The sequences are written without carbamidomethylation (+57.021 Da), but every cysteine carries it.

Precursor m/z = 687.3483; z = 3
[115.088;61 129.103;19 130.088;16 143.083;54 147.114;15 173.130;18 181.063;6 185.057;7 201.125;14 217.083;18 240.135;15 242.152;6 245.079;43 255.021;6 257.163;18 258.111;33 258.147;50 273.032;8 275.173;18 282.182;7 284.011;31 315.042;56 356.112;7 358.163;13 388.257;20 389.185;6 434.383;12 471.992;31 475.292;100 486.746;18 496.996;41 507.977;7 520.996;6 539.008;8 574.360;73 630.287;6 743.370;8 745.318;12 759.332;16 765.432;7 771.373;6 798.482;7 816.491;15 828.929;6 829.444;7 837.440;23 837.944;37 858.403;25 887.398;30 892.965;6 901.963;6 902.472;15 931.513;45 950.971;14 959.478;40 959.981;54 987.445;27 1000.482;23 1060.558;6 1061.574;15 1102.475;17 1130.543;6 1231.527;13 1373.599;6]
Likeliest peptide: AAEDRSKQLEDELVSLQK at M+1
Confidence: highly likely, 85%
Other possibilities: AAEDRSKQ(deam)LEDELVSLQK (less likely, 5%)
The 1 Da shift has two readings: isotope or deamidation.
PTMs: none | Formula: C86H147N25O33 | Cleavages seen: 10 of 17 | Species: Homo sapiens
Fragment matches under the best match: y1 at 147.114, y2 at 275.173, y3 at 388.257, y4 at 475.292, y5 at 574.360, y7 at 816.491, y8 at 931.513, y9 at 1060.558, b2 at 143.083, b6 at 630.287, b13 2+ at 743.370, b16 2+ at 892.965, y1-H2O at 129.103, y1-NH3 at 130.088, y2-H2O at 257.163, y2-NH3 at 258.147, y7-H2O at 798.482, a2 at 115.088, internal LED at 358.163

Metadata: The sample was taken from Homo sapiens. Enzymatic digestion was performed using trypsin. Fragmentation was carried out by HCD.